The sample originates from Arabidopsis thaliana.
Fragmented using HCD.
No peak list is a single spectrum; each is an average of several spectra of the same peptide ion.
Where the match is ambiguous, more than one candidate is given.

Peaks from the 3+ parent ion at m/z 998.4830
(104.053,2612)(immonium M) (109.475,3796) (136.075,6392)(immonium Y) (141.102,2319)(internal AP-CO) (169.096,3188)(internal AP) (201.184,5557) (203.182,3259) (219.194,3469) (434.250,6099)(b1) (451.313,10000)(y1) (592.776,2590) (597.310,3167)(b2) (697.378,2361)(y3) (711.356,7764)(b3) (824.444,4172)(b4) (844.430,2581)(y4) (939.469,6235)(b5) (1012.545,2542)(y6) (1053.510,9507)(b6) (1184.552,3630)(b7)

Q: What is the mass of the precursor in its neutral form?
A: From (m/z − 1.00728) × 3 we get 2992.427 Da.

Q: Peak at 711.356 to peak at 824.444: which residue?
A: Subtraction gives 113.088, which matches the residue mass of leucine or isoleucine (L/I) (113.084).

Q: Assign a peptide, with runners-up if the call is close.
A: (itraq8)-Q(deam)YNLDNMMDGFYIAPAFMDK(itraq8) (0.98)

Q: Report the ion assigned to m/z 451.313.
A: It is y1 at m/z 451.313: the last residue (K), charge 1+.